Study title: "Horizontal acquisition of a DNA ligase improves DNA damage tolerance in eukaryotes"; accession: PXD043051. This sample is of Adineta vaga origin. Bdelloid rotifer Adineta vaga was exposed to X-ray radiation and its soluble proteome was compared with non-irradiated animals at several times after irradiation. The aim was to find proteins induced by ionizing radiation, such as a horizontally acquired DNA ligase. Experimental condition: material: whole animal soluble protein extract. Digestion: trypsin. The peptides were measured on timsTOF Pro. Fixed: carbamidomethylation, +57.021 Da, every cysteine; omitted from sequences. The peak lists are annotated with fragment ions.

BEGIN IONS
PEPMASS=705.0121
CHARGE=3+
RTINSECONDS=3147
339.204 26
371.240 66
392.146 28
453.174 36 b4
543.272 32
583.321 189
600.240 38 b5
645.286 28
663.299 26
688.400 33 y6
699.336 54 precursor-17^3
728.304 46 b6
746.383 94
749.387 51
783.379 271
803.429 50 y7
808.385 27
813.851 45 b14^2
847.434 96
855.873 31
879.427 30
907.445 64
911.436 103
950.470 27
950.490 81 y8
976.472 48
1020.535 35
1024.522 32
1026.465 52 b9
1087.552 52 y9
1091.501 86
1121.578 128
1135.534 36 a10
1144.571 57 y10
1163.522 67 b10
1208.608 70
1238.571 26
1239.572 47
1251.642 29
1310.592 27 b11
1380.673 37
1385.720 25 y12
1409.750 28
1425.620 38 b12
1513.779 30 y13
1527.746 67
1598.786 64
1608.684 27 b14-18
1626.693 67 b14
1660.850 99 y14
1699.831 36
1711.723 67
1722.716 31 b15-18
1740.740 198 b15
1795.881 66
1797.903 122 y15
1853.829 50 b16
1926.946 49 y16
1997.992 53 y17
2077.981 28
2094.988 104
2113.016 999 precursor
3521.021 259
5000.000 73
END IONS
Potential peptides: {"DAEHFQQIGHFDSNNILK": "99%"}
Modifications: none
Chemical formula: C93H137N27O30
Calculated monoisotopic mass: 2112.0025 Da
Mass error: +5.7 ppm
Observed mass: 2112.014 Da